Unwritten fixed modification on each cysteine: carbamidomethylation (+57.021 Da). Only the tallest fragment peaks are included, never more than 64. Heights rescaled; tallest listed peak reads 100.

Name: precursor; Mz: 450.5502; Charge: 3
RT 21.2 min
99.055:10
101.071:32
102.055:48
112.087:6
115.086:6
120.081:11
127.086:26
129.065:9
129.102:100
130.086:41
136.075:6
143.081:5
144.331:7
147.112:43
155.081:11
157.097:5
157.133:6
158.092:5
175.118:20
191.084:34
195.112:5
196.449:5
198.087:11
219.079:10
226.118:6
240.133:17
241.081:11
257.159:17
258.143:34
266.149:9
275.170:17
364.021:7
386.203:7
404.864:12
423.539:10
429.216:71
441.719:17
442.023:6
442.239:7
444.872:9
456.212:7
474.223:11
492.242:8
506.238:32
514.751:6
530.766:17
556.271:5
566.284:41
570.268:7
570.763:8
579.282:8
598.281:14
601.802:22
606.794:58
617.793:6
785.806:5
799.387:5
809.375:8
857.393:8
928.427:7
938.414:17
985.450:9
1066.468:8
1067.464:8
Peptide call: M(ox)AALREEEEQK
Conf.: 99%
Elemental formula: C54H92N16O22S
Precursor error: -0.4 ppm
Share of listed intensity explained: 55%
What each peak is:
mz,ion
101.071,imm. Q
102.055,imm. E
112.087,imm. R-17
129.102,y(1)-18
130.086,y(1)-17
147.112,y(1)
155.081,b(2)-64
191.084,a(2)
219.079,b(2)
226.118,b(3)-64
257.159,y(2)-18
258.143,y(2)-17
275.170,y(2)
386.203,y(3)-18
429.216,parent-64^3
444.872,parent-17^3
474.223,y(7)^2
530.766,y(8)^2
566.284,y(9)^2
601.802,y(10)^2

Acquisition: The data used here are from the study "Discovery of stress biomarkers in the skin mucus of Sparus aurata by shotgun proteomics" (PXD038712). The sample under study is from Sparus aurata. The protease used was trypsin. The mass spectrometer used for acquisition was Q Exactive.